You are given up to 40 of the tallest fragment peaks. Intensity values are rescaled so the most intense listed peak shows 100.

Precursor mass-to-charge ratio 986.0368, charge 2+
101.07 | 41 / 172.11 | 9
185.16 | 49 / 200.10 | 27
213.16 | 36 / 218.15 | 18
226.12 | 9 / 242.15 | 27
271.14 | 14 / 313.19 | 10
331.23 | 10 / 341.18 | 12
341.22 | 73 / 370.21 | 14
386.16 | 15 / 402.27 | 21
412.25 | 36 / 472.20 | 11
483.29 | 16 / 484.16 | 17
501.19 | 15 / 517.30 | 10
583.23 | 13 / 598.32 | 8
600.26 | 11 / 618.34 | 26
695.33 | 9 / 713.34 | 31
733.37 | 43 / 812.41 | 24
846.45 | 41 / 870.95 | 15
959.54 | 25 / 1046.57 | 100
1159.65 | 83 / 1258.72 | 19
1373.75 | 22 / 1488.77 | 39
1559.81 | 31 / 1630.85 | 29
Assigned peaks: 218.15 y2 +AK, 331.23 y3 +L, 402.27 y4 +A, 517.30 y5 +D, 618.34 y6 +T, 733.37 y7 +D, 846.45 y8 +I, 959.54 y9 +L, 1046.57 y10 +S, 1159.65 y11 +I, 1258.72 y12 +V, 1373.75 y13 +D, 1488.77 y14 +D, 1559.81 y15 +A, 1630.85 y16 +A, 213.16 b2 +VI, 341.22 b3 +Q, 412.25 b4 +A, 483.29 b5 +A, 598.32 b6 +D, 713.34 b7 +D, 812.41 b8 +V, 870.95 y17-H2O²⁺, 695.33 b7-H2O, 185.16 a2, 172.11 QA-CO internal, 200.10 QA internal, 242.15 IQ internal, 271.14 QAA internal, 313.19 IQA internal, 386.16 QAAD internal, 101.07 imm Q
Assignment: VIQAADDVISLIDTDALAK
ID confidence: 0.99
Other contenders: none found
Calculated mass: 1970.0572 Da; Precursor mass error: +0.9 ppm; Share of listed intensity explained: 90%; Bonds covered: 16 of 18; Protein: tripeptidyl-peptidase II (AXG93_2415s1050, A0A176VXA7); Taxon: Marchantia polymorpha; Precursor neutral mass: 1970.059 Da; Residues whose order the peaks leave open: V1-I2, A18-K19

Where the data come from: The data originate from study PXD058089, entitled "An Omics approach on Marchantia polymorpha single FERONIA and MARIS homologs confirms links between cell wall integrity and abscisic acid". The sample originates from Marchantia polymorpha. Digestion protease: trypsin. The instrument was Q Exactive Plus, and the fragmentation method was HCD.